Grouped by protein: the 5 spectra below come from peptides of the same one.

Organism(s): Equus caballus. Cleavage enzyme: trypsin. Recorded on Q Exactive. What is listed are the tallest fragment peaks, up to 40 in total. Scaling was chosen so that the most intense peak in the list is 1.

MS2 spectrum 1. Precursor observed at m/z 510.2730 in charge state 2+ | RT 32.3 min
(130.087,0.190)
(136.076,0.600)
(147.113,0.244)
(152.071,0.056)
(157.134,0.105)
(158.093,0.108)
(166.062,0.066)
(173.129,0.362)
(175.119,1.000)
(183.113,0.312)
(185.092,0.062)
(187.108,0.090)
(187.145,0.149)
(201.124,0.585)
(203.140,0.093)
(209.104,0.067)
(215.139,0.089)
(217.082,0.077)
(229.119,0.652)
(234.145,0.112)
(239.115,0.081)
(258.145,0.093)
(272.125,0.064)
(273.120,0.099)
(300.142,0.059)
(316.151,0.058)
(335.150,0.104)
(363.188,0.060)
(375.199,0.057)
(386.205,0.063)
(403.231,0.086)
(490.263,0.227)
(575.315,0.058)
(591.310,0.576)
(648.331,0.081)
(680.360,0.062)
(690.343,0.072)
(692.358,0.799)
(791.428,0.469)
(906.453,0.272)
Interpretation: LDVTTSIDR, 99%
Marked peaks: 158.093: y1-NH3, 175.119: y1, 201.124: a2, 229.119: b2, 273.120: y2-NH3, 316.151: int. DVT, 386.205: y3-NH3, 403.231: y3, 490.263: y4, 591.310: y5, 692.358: y6, 791.428: y7, 906.453: y8

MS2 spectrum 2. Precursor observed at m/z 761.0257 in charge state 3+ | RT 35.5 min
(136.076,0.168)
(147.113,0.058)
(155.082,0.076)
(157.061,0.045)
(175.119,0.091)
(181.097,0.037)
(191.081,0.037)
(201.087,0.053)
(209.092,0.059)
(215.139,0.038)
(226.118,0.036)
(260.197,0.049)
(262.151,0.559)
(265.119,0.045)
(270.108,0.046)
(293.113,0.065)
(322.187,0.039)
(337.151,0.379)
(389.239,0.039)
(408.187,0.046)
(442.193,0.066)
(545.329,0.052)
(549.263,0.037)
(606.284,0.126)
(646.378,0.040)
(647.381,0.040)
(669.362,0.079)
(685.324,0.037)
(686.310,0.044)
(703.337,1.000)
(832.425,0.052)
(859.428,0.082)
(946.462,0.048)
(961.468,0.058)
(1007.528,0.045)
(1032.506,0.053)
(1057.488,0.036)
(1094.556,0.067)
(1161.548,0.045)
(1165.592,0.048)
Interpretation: KYTYIYEAESSSGVPGTADSR, 99%
Marked peaks: 136.076: immonium Y, 155.082: int. PG, 175.119: y1, 201.087: int. EA, 262.151: y2, 265.119: int. YT, 293.113: int. YE, 442.193: int. PGTAD, 549.263: y5, 606.284: y6, 669.362: b5, 685.324: y7-H2O, 686.310: y7-NH3, 703.337: y7, 832.425: b6, 859.428: y9, 946.462: y10, 961.468: b7, 1032.506: b8, 1161.548: b9

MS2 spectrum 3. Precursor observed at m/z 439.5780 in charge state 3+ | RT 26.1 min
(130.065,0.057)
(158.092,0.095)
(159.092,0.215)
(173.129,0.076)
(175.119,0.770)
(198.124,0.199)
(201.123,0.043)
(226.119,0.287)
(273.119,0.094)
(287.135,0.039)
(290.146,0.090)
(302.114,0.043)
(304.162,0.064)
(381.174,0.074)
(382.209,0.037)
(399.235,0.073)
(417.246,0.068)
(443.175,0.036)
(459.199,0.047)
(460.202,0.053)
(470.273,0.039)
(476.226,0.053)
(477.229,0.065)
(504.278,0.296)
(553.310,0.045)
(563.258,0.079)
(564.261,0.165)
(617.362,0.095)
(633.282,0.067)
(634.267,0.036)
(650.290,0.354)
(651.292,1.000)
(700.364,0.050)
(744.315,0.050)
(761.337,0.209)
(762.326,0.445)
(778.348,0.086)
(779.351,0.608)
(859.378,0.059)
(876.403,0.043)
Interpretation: KGNVATEISIER, 99%
Marked peaks: 158.092: y1-NH3, 175.119: y1, 287.135: y2-NH3, 304.162: y2, 382.209: b4-NH3, 399.235: b4, 417.246: y3, 470.273: b5, 504.278: y4, 553.310: b6-H2O, 617.362: y5, 700.364: b7

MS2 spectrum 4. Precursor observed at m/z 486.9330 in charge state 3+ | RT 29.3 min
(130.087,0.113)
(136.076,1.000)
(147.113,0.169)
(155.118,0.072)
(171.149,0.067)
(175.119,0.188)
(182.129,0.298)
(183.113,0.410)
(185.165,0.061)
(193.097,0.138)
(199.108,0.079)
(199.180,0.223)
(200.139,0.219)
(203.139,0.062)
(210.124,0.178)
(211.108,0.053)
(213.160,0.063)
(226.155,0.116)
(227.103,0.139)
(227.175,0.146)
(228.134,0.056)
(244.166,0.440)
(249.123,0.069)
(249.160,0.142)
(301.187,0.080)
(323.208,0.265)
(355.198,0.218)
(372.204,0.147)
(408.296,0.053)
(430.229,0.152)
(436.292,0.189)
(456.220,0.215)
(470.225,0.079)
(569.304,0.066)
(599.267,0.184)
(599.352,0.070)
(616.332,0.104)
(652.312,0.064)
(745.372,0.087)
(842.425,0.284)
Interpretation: QVLLYPEKDEPK, 99%
Marked peaks: 130.087: y1-NH3, 136.076: immonium Y, 147.113: y1, 185.165: int. VL-CO, 199.108: int. PE-CO, 199.180: int. LL-CO, 200.139: a2, 210.124: b2-H2O, 211.108: b2-NH3, 213.160: int. VL, 226.155: y2-H2O, 227.103: int. PE, 227.175: int. LL, 228.134: b2, 244.166: y2, 323.208: b3-H2O, 355.198: y3-H2O, 436.292: b4-H2O, 470.225: y4-H2O, 599.267: int. PEKDE, 599.352: b5-H2O, 616.332: y5, 745.372: y6, 842.425: y7

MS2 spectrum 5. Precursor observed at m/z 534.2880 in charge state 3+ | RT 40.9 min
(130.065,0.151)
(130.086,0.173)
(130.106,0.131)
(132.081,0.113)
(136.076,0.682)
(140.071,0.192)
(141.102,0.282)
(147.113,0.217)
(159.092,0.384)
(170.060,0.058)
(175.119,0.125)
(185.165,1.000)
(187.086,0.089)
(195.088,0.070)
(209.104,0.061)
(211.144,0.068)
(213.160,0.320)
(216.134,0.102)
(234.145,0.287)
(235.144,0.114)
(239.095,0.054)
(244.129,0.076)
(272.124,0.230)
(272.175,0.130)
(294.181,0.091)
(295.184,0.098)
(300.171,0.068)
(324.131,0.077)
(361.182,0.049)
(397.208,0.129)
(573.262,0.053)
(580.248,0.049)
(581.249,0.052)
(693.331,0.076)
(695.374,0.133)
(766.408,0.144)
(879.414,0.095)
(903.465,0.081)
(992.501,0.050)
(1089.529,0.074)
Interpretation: LVLWGEHAGQLYSK, 99%
Marked peaks: 130.086: y1-NH3, 136.076: immonium Y, 147.113: y1, 159.092: immonium W, 185.165: a2, 209.104: int. HA, 213.160: b2, 216.134: y2-H2O, 234.145: y2, 272.175: int. LW-CO, 300.171: int. LW, 324.131: int. GEH, 397.208: y3, 695.374: y6, 766.408: y7, 903.465: y8, 1089.529: y10

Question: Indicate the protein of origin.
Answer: Apolipoprotein B (APOB, A0A3Q2HRX3).